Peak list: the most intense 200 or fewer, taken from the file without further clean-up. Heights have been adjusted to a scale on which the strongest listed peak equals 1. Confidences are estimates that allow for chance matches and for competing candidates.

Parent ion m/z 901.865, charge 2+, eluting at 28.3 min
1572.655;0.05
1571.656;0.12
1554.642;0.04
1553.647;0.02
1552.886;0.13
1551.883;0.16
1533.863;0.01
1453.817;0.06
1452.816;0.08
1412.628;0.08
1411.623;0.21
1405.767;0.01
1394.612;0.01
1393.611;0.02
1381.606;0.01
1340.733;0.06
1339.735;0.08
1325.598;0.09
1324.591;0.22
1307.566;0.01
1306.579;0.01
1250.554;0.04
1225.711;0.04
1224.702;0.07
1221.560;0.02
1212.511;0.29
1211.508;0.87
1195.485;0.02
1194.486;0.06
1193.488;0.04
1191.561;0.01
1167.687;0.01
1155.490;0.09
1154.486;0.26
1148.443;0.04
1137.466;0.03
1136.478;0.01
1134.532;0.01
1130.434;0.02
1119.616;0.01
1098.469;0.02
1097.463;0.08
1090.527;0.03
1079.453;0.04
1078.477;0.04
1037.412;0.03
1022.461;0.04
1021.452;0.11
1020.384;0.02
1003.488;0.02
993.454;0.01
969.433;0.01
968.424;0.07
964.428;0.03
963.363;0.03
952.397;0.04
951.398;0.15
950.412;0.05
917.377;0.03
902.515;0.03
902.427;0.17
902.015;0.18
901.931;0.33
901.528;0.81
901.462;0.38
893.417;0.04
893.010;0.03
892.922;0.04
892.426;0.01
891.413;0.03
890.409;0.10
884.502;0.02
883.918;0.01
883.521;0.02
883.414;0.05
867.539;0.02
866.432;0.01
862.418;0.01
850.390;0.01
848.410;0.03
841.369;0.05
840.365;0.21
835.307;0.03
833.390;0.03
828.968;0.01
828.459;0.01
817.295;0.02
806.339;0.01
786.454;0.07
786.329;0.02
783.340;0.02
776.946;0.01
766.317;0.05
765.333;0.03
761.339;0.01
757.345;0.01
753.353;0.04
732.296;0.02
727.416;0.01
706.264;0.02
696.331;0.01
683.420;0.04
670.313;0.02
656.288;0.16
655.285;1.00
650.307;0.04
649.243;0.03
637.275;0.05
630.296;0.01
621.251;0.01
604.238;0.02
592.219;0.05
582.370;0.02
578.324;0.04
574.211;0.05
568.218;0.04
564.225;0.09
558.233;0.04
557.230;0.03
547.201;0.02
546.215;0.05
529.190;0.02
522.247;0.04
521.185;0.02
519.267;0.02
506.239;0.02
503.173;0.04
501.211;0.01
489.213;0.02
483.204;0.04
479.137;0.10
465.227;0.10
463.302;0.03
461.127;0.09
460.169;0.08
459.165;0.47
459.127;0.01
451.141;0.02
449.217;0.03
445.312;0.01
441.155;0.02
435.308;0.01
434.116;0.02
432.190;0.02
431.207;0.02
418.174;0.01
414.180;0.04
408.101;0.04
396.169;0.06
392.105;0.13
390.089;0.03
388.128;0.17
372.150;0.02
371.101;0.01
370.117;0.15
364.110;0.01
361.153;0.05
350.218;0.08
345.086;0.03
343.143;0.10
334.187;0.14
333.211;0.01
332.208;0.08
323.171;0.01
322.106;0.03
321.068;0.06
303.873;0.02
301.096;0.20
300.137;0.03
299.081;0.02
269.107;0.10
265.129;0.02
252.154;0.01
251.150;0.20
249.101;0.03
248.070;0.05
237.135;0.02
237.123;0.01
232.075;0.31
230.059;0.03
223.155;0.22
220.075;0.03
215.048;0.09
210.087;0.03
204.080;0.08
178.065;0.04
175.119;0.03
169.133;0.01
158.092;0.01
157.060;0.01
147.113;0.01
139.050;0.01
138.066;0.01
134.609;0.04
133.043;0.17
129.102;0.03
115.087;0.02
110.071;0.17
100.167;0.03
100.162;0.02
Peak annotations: y3 322.106 | y4 459.165 | y5 558.233 | y6 655.285 | y7 783.340 | y8 840.365 | y9 968.424 | y10 1097.463 | y11 1154.486 | y12 1211.508 | y13 1324.591 | y14 1411.623 | y15 1571.656 | y15^2+ 786.329 | b2 232.075 | b3 392.105 | b4 479.137 | b5 592.219 | b6 649.243 | b7 706.264 | b8 835.307 | b9 963.363 | b10 1020.384 | b11 1148.443 | y4-18 441.155 | y6-18 637.275 | y7-18 765.333 | y7-17 766.317 | y9-18 950.412 | y9-17 951.398 | y10-18 1079.453 | y11-18 1136.478 | y11-17 1137.466 | y12-18 1193.488 | y12-17 1194.486 | y13-18 1306.579 | y13-17 1307.566 | y14-18 1393.611 | y15-18 1553.647 | b4-18 461.127 | b5-18 574.211 | b8-18 817.295 | b11-18 1130.434 | a2 204.080 | a3 364.110 | a4 451.141 | a5 564.225 | a6 621.251 | C(cam)S-28 internal 220.075 | C(cam)S-18 internal 230.059 | VH internal 237.135 | C(cam)S internal 248.070 | HM internal 269.107 | C(cam)C(cam) internal 321.068 | PVH internal 334.187 | C(cam)SL-18 internal 343.143 | C(cam)SL internal 361.153 | GGEQ internal 372.150 | C(cam)C(cam)S-18 internal 390.089 | C(cam)C(cam)S internal 408.101 | C(cam)SLG internal 418.174 | PVHM internal 465.227 | C(cam)C(cam)SL internal 521.185 | PVHMG internal 522.247 | immonium H 110.071 | immonium C(cam) 133.043 | y4 iso1 460.169 | y6 iso1 656.288 | y8 iso1 841.369 | y9-17 iso1 952.397 | y9 iso1 969.433 | y10 iso1 1098.469 | y11 iso1 1155.490 | y12-17 iso1 1195.485 | y12 iso1 1212.511 | y13 iso1 1325.598 | y14-18 iso1 1394.612 | y14 iso1 1412.628 | y15-18 iso1 1554.642 | y15 iso1 1572.655
Peptide call: AC(cam)C(cam)SLGGEQGQPVHMGD
Confidence in the match: very strong, 99%
Formula: C70H111N23O27S3; From protein: D-glutamate cyclase, mitochondrial (DGLUCY, Q7Z3D6); Location: 180-196; Protein's organism: Homo sapiens; Neutral mass: 1801.715 Da; Specificity: one end was not made by the enzyme

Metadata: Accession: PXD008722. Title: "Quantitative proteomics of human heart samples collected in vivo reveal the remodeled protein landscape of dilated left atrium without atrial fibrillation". Taxonomy: Homo sapiens. Conditions of this sample: material: right atrium biopsy; clinical group: mitral valve regurgitation; fraction: 4. The proteins had been digested by trypsin. These are HCD spectra acquired on Q Exactive.